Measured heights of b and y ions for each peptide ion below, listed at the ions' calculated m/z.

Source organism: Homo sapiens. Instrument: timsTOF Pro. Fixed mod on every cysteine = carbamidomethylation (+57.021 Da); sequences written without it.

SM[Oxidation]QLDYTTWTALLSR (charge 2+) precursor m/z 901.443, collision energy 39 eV
235.075 = 80 b2
262.151 = 72 y2
363.133 = 59 b3
375.235 = 58 y3
476.217 = 39 b4
488.319 = 37 y4
559.356 = 65 y5
591.244 = 46 b5
660.404 = 42 y6
754.308 = 20 b6
846.483 = 40 y7
855.355 = 31 b7
947.531 = 71 y8
956.403 = 31 b8
1048.579 = 100 y9
1142.482 = 22 b9
1211.642 = 31 y10
1243.530 = 28 b10
1326.669 = 16 y11
1439.753 = 26 y12
1567.812 = 7 y13

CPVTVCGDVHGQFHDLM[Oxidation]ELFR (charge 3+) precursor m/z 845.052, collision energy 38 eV
258.091 = 40 b2
357.159 = 100 b3
435.271 = 26 y3
458.207 = 27 b4
538.763 = 23 y8(2+)
557.275 = 22 b5
563.244 = 23 b10(2+)
564.314 = 5 y4
591.755 = 41 b11(2+)
612.298 = 12 y9(2+)
655.784 = 30 b12(2+)
704.838 = 38 y11(2+)
711.349 = 25 y5
717.306 = 34 b6
729.319 = 16 b13(2+)
773.367 = 47 y12(2+)
797.848 = 29 b14(2+)
822.901 = 10 y13(2+)
824.433 = 24 y6
855.362 = 29 b15(2+)
880.415 = 11 y14(2+)
889.354 = 19 b8
908.925 = 35 y15(2+)
911.904 = 27 b16(2+)
939.460 = 23 y7
988.423 = 12 b9
988.941 = 32 y16(2+)
1038.475 = 45 y17(2+)
1049.943 = 23 b18(2+)
1076.519 = 20 y8
1088.999 = 41 y18(2+)
1106.485 = 34 b19(2+)
1125.482 = 5 b10
1138.533 = 4 y19(2+)
1182.503 = 11 b11
1187.059 = 10 y20(2+)
1223.588 = 10 y9
1408.668 = 18 y11
1457.630 = 15 b13

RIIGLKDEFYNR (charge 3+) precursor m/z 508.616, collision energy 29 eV
289.162 = 63 y2
383.277 = 56 b3
398.756 = 48 b7(2+)
440.298 = 75 b4
452.225 = 42 y3
553.382 = 64 b5
571.285 = 42 y9(2+)
599.294 = 100 y4
627.828 = 53 y10(2+)
681.477 = 51 b6
684.370 = 8 y11(2+)
728.336 = 61 y5
843.363 = 53 y6
971.458 = 20 y7

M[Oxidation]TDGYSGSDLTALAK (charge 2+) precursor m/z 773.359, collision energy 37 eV
218.150 = 71 y2
249.090 = 83 b2
331.234 = 18 y3
364.117 = 32 b3
402.271 = 86 y4
421.139 = 41 b4
503.319 = 100 y5
584.202 = 89 b5
616.403 = 17 y6
671.234 = 76 b6
731.430 = 79 y7
815.288 = 35 b8
818.462 = 64 y8
875.483 = 100 y9
930.315 = 15 b9
962.515 = 48 y10
1125.579 = 39 y11
1182.600 = 85 y12
1215.483 = 36 b12
1297.627 = 68 y13

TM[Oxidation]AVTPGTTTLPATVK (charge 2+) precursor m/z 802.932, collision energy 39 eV
249.090 = 100 b2
320.127 = 8 b3
419.196 = 29 b4
515.319 = 49 y5
520.244 = 63 b5
628.403 = 31 y6
931.546 = 22 y9
1085.620 = 62 y11
1186.668 = 49 y12
1258.635 = 10 b13
1285.736 = 31 y13

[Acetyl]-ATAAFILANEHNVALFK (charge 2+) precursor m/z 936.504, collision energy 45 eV
215.103 = 7 b2
286.140 = 46 b3
294.181 = 24 y2
357.177 = 67 b4
407.265 = 23 y3
478.302 = 19 y4
504.245 = 100 b5
577.371 = 7 y5
617.329 = 27 b6
691.414 = 25 y6
730.413 = 21 b7
801.451 = 8 b8
828.473 = 18 y7
915.493 = 15 b9
957.515 = 7 y8
1044.536 = 12 b10
1071.558 = 10 y9
1142.595 = 31 y10
1181.595 = 8 b11
1255.679 = 8 y11
1368.763 = 20 y12
1394.706 = 7 b13
1465.743 = 6 b14
1515.832 = 19 y13
1586.869 = 14 y14

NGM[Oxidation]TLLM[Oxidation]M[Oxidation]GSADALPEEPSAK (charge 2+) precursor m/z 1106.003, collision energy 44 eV
402.235 = 81 y4
531.277 = 62 y5
646.323 = 39 b6
660.320 = 11 y6
757.373 = 100 y7
793.358 = 11 b7
870.457 = 29 y8
940.394 = 53 b8
941.494 = 11 y9
1056.521 = 47 y10
1127.558 = 28 y11
1214.590 = 23 y12
1418.647 = 11 y14
1454.632 = 49 b14
1565.682 = 32 y15

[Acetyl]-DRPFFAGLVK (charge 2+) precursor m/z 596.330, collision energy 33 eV
246.181 = 33 y2
314.146 = 52 b2
359.265 = 19 y3
416.287 = 21 y4
487.324 = 38 y5
558.267 = 49 b4
634.392 = 4 y6
705.336 = 30 b5
776.373 = 6 b6
781.461 = 27 y7
833.394 = 100 b7
878.513 = 33 y8
946.478 = 31 b8
1045.547 = 20 b9

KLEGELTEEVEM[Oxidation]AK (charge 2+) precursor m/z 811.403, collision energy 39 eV
218.150 = 54 y2
365.185 = 60 y3
371.229 = 86 b3
428.250 = 58 b4
494.228 = 100 y4
557.293 = 61 b5
593.296 = 37 y5
670.377 = 76 b6
722.339 = 79 y6
771.425 = 29 b7
851.382 = 85 y7
900.467 = 65 b8
952.429 = 73 y8
1029.510 = 35 b9
1065.513 = 71 y9
1128.578 = 11 b10
1194.556 = 59 y10
1380.620 = 34 y12
1493.704 = 35 y13

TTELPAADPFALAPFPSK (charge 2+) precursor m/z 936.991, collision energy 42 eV
203.103 = 25 b2
234.145 = 27 y2
331.198 = 31 y3
332.145 = 100 b3
445.229 = 37 b4
478.266 = 31 y4
542.282 = 12 b5
575.319 = 30 y5
613.319 = 24 b6
646.356 = 33 y6
684.356 = 18 b7
759.440 = 14 y7
799.383 = 23 b8
830.477 = 18 y8
977.545 = 16 y9
1043.504 = 12 b10
1074.598 = 33 y10
1114.542 = 21 b11
1189.625 = 23 y11
1260.662 = 8 y12
1298.663 = 35 b13
1331.699 = 8 y13
1428.752 = 13 y14

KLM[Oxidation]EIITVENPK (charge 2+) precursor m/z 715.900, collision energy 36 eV
244.166 = 100 y2
389.222 = 31 b3
487.251 = 23 y4
518.264 = 56 b4
631.348 = 22 b5
687.367 = 41 y6
744.432 = 24 b6
800.451 = 27 y7
845.480 = 47 b7
944.549 = 39 b8
1187.634 = 25 b10
1189.613 = 49 y10

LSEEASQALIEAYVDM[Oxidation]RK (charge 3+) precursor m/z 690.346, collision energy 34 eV
330.166 = 27 b3
449.726 = 64 y7(2+)
450.249 = 64 y3
459.209 = 64 b4
530.246 = 35 b5
565.276 = 53 y4
570.790 = 45 y9(2+)
617.278 = 36 b6
627.332 = 42 y10(2+)
662.850 = 61 y11(2+)
664.345 = 56 y5
726.879 = 48 y12(2+)
770.395 = 49 y13(2+)
805.914 = 100 y14(2+)
816.373 = 8 b8
827.408 = 48 y6
870.435 = 37 y15(2+)
898.445 = 19 y7
929.457 = 24 b9
934.957 = 42 y16(2+)
978.473 = 20 y17(2+)
1027.488 = 45 y8
1140.572 = 17 y9
1253.656 = 8 y10
1610.821 = 8 y14

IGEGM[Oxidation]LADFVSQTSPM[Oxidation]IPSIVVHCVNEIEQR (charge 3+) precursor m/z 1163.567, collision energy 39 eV
357.177 = 78 b4
432.220 = 70 y3
504.212 = 57 b5
617.296 = 32 b6
788.390 = 56 y6
803.360 = 26 b8
887.458 = 24 y7
1019.016 = 66 y17(2+)
1047.489 = 28 y8
1113.056 = 79 y19(2+)
1177.086 = 100 y20(2+)
1184.548 = 41 y9
1220.602 = 62 y21(2+)
1221.606 = 86 b23(2+)
1264.588 = 60 b12

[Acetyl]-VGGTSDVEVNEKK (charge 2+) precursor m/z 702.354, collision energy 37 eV
256.129 = 98 b3
275.208 = 42 y2
357.177 = 71 b4
444.209 = 100 b5
518.293 = 56 y4
559.236 = 85 b6
617.362 = 85 y5
658.304 = 73 b7
746.404 = 68 y6
787.347 = 59 b8
845.473 = 69 y7
960.500 = 49 y8
1047.532 = 85 y9
1148.579 = 73 y10